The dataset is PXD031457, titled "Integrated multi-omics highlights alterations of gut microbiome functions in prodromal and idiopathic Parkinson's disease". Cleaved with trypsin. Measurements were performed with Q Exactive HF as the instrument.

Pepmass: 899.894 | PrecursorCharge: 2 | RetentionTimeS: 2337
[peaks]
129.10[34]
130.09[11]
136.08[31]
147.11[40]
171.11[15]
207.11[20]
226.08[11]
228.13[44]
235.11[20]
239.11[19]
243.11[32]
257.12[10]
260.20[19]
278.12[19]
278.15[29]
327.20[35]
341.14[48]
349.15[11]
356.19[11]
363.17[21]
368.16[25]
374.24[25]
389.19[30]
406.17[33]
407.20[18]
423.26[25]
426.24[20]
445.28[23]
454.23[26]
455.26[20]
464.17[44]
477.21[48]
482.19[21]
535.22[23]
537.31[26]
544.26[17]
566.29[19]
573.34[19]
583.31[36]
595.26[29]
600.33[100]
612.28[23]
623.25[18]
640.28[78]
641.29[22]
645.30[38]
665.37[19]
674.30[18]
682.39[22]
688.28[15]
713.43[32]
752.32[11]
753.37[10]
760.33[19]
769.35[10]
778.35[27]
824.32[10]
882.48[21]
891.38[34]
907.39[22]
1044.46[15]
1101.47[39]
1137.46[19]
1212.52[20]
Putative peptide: QDGPTAQGHFDTHEMK - near certain
PTMs: none
Chemical formula: C75H111N23O27S
Theoretical neutral mass: 1797.7740 Da
Measured neutral mass: 1797.773 Da
What each peak is: 129.10 is y1-H2O, 130.09 is y1-NH3, 147.11 is y1, 226.08 is b2-H2O, 257.12 is int(AQG), 278.15 is y2, 368.16 is int(THE), 389.19 is y3-H2O, 407.20 is y3, 482.19 is b5-NH3, 544.26 is y4, 645.30 is y5, 688.28 is b13-NH3++, 752.32 is b14-H2O++, 760.33 is y6, 769.35 is y14-H2O++, 778.35 is y14++, 891.38 is prec-NH3++, 907.39 is y7, 1044.46 is y8, 1101.47 is y9, 1137.46 is b11-NH3, 1212.52 is y10-NH3